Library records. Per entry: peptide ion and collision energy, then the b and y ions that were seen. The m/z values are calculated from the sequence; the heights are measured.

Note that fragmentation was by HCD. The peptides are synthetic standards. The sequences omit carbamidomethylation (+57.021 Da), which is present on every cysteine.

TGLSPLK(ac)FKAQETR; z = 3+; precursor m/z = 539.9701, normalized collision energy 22
159.0764,800 = b2
272.1605,1200 = b3
276.1666,300 = y2
359.1925,1000 = b4
440.2378,100 = y7(2+)
525.2905,200 = y8(2+)
581.8326,200 = y9(2+)
604.3049,100 = y5
630.3589,8197 = y10(2+)
673.8750,9999 = y11(2+)
730.4170,3200 = y12(2+)
758.9277,2099 = y13(2+)

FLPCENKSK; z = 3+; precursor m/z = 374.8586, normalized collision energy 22
147.1128,100 = y1
234.1448,100 = y2
261.1598,700 = b2
383.1816,200 = y6(2+)
431.7080,9999 = y7(2+)
488.2500,400 = y8(2+)
605.3253,200 = y5
765.3560,300 = y6

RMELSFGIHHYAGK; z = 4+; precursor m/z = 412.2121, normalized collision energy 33
147.1128,2199 = y1
204.1343,2300 = y2
275.1714,1200 = y3
288.1489,2600 = b2
356.6799,2900 = y6(2+)
413.2219,500 = y7(2+)
417.1915,9999 = b3
438.2347,1300 = y4
441.7327,3300 = y8(2+)
515.2668,2099 = y9(2+)
530.2755,3401 = b4
558.7829,900 = y10(2+)
575.2936,2500 = y5
617.3076,1800 = b5
712.3525,1800 = y6
882.4581,700 = y8

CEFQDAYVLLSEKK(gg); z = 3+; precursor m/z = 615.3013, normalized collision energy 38
261.1557,3999 = y1
290.0805,3999 = b2
389.2507,7597 = y2
437.1489,2700 = b3
518.2933,2099 = y3
565.2075,1600 = b4
605.3253,9999 = y4
680.2344,3401 = b5
718.4094,7001 = y5
751.2715,4499 = b6
831.4935,4199 = y6
914.3349,3000 = b7
930.5618,1100 = y7
1013.4033,600 = b8
1093.6252,200 = y8

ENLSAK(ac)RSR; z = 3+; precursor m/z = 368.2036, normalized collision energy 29
175.1190,300 = y1
209.6297,200 = y3(2+)
244.0928,200 = b2
262.1510,300 = y2
294.6824,800 = y4(2+)
330.2010,5600 = y5(2+)
373.7170,9999 = y6(2+)
430.2591,4399 = y7(2+)
487.2805,1300 = y8(2+)

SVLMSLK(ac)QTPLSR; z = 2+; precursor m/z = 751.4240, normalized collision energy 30
175.1190,600 = y1
187.1077,4199 = b2
262.1510,800 = y2
300.1918,5698 = b3
431.2323,600 = b4
436.2534,700 = y7(2+)
472.2878,5297 = y4
492.7955,300 = y8(2+)
518.2643,500 = b5
536.3115,200 = y9(2+)
573.3355,3601 = y5
601.8317,900 = y10(2+)
658.3738,600 = y11(2+)
701.3940,4499 = y6
871.4996,6000 = y7
984.5837,3300 = y8
1030.5602,200 = b9
1071.6157,9999 = y9
1202.6561,4399 = y10
1315.7402,1400 = y11

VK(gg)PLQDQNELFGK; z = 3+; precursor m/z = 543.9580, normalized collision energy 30
147.1128,3501 = y1
204.1343,9301 = y2
276.6788,1200 = b4(2+)
340.7081,1300 = b5(2+)
342.2136,7499 = b2
351.2027,9701 = y3
398.2216,1700 = b6(2+)
418.2191,600 = y7(2+)
464.2867,5297 = y4
519.2723,700 = b8(2+)
552.3504,7402 = b4
583.7936,1000 = b9(2+)
593.3293,4799 = y5
596.3038,600 = y10(2+)
644.8303,3601 = y11(2+)
680.4090,2800 = b5
707.3723,9999 = y6
765.8992,1000 = y12(2+)
795.4359,900 = b6
835.4308,2700 = y7
950.4578,6098 = y8
1078.5164,600 = y9

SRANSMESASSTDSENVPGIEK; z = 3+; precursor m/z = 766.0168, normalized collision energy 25
147.1128,600 = y1
276.1554,1000 = y2
432.1874,800 = b8(2+)
446.2609,600 = y4
511.2220,600 = b10(2+)
543.3137,9999 = y5
638.3068,600 = y12(2+)
642.3821,600 = y6
647.2930,600 = b6
706.2913,400 = b14(2+)
756.4250,1000 = y7
770.8126,400 = b15(2+)
776.3356,1600 = b7
827.8341,1400 = b16(2+)
863.3676,1000 = b8
877.3683,2600 = b17(2+)
885.4677,800 = y8
934.4047,2600 = b9
972.4996,1400 = y9
1021.4367,1800 = b10
1087.5266,2199 = y10
1108.4688,800 = b11
1188.5742,800 = y11
1275.6063,600 = y12
1324.5433,400 = b13
1362.6383,600 = y13

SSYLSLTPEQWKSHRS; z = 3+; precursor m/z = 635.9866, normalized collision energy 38
106.0499,300 = y1
175.0713,1800 = b2
262.1510,1000 = y2
307.6721,100 = y5(2+)
338.1347,1800 = b3
399.2099,1899 = y3
400.7117,200 = y6(2+)
451.2187,300 = b4
464.7410,900 = y7(2+)
486.2419,5497 = y4
529.2623,900 = y8(2+)
577.7887,9999 = y9(2+)
614.3369,3601 = y5
628.3126,3200 = y10(2+)
684.8546,500 = y11(2+)
728.3706,1400 = y12(2+)
784.9126,400 = y13(2+)
800.4162,3701 = y6
928.4748,2500 = y7
1057.5173,1600 = y8
1154.5702,8598 = y9
1255.6178,1000 = y10
1368.7019,200 = y11
1455.7339,300 = y12

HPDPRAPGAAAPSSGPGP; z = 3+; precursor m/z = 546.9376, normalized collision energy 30
116.0706,5297 = y1
173.0921,2700 = y2
235.1190,1999 = b2
270.1448,8300 = y3
327.1663,1500 = y4
350.1459,2900 = b3
414.1983,400 = y5
485.7463,800 = b10(2+)
521.2649,4499 = b11(2+)
569.7913,600 = b12(2+)
613.3073,2500 = b13(2+)
656.8233,1300 = b14(2+)
685.3340,9999 = b15(2+)
762.3711,3601 = b17(2+)
1041.5225,1800 = b11

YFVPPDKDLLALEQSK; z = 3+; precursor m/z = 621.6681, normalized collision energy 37
147.1128,1100 = y1
234.1448,3100 = y2
302.6687,100 = y5(2+)
311.1390,9999 = b2
362.2034,1899 = y3
410.2074,400 = b3
491.2460,2600 = y4
507.2602,100 = b4
572.8323,600 = y10(2+)
604.3301,2800 = y5
630.3372,200 = b11(2+)
675.3672,4799 = y6
678.8721,2099 = y12(2+)
727.3985,7499 = y13(2+)
788.4512,1700 = y7
850.4669,1800 = y15(2+)
901.5353,1000 = y8
962.4618,600 = b8
1016.5623,1000 = y9
1075.5459,700 = b9
1144.6572,500 = y10
1259.6842,500 = y11
1356.7369,1100 = y12
1453.7897,100 = y13

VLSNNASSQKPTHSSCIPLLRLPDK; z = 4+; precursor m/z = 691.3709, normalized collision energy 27
147.1128,548 = y1
213.1598,2466 = b2
300.1918,411 = b3
359.1925,274 = y3
476.3029,1233 = y8(2+)
528.2776,137 = b5
563.7962,274 = b11(2+)
578.6504,274 = y15(3+)
621.3488,137 = y16(3+)
693.0456,548 = y18(3+)
699.8923,548 = y12(2+)
722.0563,1506 = y19(3+)
741.4617,274 = y6
745.7354,1369 = y20(3+)
783.7496,1096 = y21(3+)
821.7639,1369 = y22(3+)
850.7746,9999 = y23(3+)
867.4720,822 = y15(2+)
872.7903,274 = b24(3+)
888.4693,1644 = y24(3+)
906.4389,137 = b17(2+)
931.5195,411 = y16(2+)
951.5986,2466 = y8
1082.5808,548 = y19(2+)
1311.7454,137 = y11

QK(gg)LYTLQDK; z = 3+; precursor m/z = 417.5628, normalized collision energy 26
147.1128,1700 = y1
242.6475,200 = b3(2+)
252.1448,900 = y4(2+)
262.1397,3300 = y2
302.6687,800 = y5(2+)
371.2037,1200 = b2
384.2003,200 = y6(2+)
390.1983,5200 = y3
484.2878,1400 = b3
503.2824,8900 = y4
604.3301,9999 = y5
647.3511,700 = b4
748.3988,800 = b5
767.3934,2400 = y6
880.4775,900 = y7